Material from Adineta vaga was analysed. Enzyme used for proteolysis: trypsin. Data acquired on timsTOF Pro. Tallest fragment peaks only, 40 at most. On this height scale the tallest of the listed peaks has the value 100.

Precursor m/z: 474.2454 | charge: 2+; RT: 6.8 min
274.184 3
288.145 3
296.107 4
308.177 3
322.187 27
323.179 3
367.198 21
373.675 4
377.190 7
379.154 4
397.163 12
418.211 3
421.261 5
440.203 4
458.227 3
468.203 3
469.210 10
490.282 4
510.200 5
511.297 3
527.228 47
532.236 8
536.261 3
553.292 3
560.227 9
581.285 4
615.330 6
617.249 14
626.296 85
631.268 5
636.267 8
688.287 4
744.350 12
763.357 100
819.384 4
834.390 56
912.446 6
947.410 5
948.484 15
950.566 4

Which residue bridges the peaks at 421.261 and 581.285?
The separation is 160.024, consistent with cysteine (C) with carbamidomethylation at residue mass 160.031.

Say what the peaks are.
m/z 367.20: y3+
m/z 527.23: y4+
m/z 626.30: y5+
m/z 763.36: y6+
m/z 834.39: y7+
m/z 322.19: b3+
m/z 421.26: b4+
m/z 581.29: b5+
m/z 744.35: b6+
m/z 510.20: y4-NH3+
m/z 553.29: a5+
m/z 397.16: HVC(cam) internal
m/z 468.20: AHVC(cam) internal
m/z 560.23: HVC(cam)Y internal

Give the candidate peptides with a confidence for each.
IAHVC(cam)YGK
Reliability: confident, 99%

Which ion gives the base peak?
For m/z 763.357, the assignment is y6+: the last 6 residues (HVCYGK), charge 1+.

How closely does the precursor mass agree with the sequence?
Taking 474.2420 as the calculated m/z, the error equals +7.1 ppm.

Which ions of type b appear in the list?
b3, b4, b5 and b6.